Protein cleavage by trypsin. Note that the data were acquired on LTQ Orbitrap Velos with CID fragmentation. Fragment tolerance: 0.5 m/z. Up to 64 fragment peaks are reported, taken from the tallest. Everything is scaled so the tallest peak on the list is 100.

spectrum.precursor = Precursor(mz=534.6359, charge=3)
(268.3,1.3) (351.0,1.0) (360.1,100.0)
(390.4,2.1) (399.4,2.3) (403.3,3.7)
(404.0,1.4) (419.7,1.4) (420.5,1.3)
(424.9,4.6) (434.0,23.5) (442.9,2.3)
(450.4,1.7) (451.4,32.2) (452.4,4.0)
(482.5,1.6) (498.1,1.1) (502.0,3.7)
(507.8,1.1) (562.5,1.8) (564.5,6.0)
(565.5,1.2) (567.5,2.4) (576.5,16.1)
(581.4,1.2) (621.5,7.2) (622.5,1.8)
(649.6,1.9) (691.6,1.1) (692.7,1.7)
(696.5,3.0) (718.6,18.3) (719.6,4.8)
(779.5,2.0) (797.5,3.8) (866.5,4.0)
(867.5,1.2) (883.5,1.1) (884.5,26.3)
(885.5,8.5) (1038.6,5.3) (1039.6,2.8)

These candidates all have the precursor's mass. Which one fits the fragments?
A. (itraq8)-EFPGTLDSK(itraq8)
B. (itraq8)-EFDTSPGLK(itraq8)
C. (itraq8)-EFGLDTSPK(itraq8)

Candidate B. Count of matched b and y ions: 4 for A, 12 for B and 5 for C.

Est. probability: 99%
Assignments: {"360.1": "y4++", "390.4": "b4-H2O++", "399.4": "b4++", "403.3": "y5++", "434.0": "b5-H2O++", "442.9": "b5++", "451.4": "y1+", "452.4": "y1+ 13C", "564.5": "y2+", "565.5": "y2+ 13C", "567.5": "b8-H2O++", "576.5": "b8++", "621.5": "y3+", "622.5": "y3+ 13C", "696.5": "b3+", "718.6": "y4+", "719.6": "y4+ 13C", "779.5": "b4-H2O+", "797.5": "b4+", "866.5": "b5-H2O+", "867.5": "b5-H2O+ 13C", "884.5": "b5+", "885.5": "b5+ 13C", "1038.6": "b7+", "1039.6": "b7+ 13C"}